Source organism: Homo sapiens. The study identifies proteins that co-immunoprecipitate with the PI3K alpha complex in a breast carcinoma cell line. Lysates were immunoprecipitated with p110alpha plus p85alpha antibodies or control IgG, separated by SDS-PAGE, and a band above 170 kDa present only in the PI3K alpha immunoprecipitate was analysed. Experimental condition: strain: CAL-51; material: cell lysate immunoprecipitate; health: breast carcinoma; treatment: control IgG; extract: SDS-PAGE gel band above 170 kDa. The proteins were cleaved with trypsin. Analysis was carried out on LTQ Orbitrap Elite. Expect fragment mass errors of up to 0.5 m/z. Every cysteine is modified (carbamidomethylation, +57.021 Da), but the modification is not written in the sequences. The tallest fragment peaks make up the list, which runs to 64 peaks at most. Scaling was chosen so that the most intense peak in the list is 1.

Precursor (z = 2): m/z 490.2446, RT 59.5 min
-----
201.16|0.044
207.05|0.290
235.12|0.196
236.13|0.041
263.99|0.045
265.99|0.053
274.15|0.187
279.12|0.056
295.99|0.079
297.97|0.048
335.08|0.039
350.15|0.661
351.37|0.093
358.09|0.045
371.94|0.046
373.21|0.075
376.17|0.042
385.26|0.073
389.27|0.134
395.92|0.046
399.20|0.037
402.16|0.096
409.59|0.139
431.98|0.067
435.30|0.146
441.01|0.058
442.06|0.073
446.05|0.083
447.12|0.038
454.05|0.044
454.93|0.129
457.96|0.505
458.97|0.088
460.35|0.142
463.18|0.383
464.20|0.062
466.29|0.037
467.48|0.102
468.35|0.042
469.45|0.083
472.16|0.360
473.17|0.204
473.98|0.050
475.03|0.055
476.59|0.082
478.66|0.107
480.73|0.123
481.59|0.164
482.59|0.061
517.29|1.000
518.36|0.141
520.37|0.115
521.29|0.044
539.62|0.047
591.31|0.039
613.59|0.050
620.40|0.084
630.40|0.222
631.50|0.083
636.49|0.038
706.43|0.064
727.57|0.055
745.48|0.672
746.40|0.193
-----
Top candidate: EFVSQDVR - favoured, 75%; else ESFVDQVR - outside chance, 10%
More than one peptide fits the precursor and some of the fragments.
Observed mass: 978.475 Da
Identified fragments (first sequence):
| m/z | ion |
|---|---|
| 274.15 | y2 |
| 358.09 | b3-H2O |
| 376.17 | b3 |
| 389.27 | y3 |
| 463.18 | b4 |
| 464.20 | b4 13C |
| 517.29 | y4 |
| 518.36 | y4 13C |
| 591.31 | b5 |
| 706.43 | b6 |